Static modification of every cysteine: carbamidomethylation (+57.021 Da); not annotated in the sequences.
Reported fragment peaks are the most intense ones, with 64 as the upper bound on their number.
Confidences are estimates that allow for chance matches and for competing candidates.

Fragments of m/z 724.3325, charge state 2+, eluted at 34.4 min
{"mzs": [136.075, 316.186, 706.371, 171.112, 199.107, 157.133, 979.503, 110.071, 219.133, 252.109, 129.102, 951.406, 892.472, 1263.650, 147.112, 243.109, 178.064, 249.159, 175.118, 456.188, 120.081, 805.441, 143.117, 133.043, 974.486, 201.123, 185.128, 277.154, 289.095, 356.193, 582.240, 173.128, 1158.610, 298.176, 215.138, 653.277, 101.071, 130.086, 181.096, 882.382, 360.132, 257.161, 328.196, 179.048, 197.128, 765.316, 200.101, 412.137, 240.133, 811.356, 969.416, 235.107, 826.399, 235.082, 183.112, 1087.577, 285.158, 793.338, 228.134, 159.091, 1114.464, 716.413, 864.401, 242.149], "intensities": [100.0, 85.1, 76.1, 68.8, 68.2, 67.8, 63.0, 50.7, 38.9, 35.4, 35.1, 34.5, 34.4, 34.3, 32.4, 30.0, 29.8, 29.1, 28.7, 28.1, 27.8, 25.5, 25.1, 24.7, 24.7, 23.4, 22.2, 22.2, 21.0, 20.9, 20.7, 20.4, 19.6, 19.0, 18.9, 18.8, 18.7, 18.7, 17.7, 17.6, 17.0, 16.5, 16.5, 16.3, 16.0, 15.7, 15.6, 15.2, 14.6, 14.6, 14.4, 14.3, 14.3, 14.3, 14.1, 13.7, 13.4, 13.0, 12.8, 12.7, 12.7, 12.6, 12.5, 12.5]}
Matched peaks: 219.133 [y2 +TV]; 316.186 [y3 +P]; 979.503 [y10]; 252.109 [b2 +NH]; 412.137 [b3 +C]; 582.240 [b5 +GI]; 653.277 [b6 +A]; 811.356 [b8 +SA]; 882.382 [b9 +A]; 969.416 [b10 +S]; 201.123 [y2-18]; 298.176 [y3-18]; 235.082 [b2-17]; 793.338 [b8-18]; 951.406 [b10-18]; 1114.464 [b11-18]; 242.149 [GIA internal]; 110.071 [imm H]; 133.043 [imm C(cam)]; 136.075 [imm Y]
Best hit: NHCGIASAASYPTV
Confidence: confident
Modified residues: only the fixed ones | Elemental formula: C61H94N18O21S | Calculated mass: 1446.6562 Da | Precursor mass error: -3.9 ppm | Cleavages seen: 10 of 13 | Taxon: Homo sapiens | Neutral mass: 1446.650 Da | Order not shown by the fragments: N1-H2, S7-A8, T13-V14

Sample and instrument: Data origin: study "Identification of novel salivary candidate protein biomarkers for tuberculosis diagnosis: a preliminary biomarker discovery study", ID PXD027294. The sample was sourced from Homo sapiens. The sample: material: saliva. Enzymatic digestion was performed using trypsin. Fragmentation by HCD; spectra measured on Q Exactive.